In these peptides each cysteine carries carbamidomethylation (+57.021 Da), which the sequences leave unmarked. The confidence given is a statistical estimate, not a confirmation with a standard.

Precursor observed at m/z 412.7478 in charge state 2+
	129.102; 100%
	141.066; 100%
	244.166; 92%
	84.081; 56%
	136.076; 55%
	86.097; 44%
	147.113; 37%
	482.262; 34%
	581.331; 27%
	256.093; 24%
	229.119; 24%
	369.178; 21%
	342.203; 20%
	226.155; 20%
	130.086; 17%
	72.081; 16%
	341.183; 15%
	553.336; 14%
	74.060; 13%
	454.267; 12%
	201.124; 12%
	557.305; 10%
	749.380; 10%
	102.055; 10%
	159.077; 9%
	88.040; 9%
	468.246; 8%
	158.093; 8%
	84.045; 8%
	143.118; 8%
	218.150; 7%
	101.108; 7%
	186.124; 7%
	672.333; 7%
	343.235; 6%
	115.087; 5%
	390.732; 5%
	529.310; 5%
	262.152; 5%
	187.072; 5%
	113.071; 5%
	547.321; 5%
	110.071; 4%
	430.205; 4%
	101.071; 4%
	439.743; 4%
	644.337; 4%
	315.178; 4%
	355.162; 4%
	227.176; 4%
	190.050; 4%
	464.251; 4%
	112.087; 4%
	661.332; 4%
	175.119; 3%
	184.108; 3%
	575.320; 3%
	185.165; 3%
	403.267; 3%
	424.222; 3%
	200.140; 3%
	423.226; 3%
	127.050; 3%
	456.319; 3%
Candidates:
1. (pyro)-EKLEVPK (prob. 98%)
PTMs: cyclisation to pyroglutamate on the N-terminus | Elemental formula: C38H65N9O11 | Theoretical neutral mass: 823.4804 Da | Mass error: +0.8 ppm | Precursor neutral mass: 823.481 Da
Peak identities: 72.08 imm V, 84.05 a1, 84.08 imm K-NH3, 86.10 imm L/I, 101.11 imm K, 102.06 imm E, 129.10 y1-H2O, 130.09 y1-NH3, 147.11 y1, 226.16 y2-H2O, 244.17 y2, 342.20 int. LEV, 343.24 y3, 454.27 y4-H2O, 464.25 b4-H2O, 482.26 b4, 553.34 a5, 581.33 b5

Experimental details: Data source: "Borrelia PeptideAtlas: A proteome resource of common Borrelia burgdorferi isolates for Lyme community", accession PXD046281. Sample species: Borreliella burgdorferi. Conditions of this sample: run type: fraction series; strain: B31-5A4; extract: total proteome, high pH reversed-phase fractionation; fraction: fraction 5.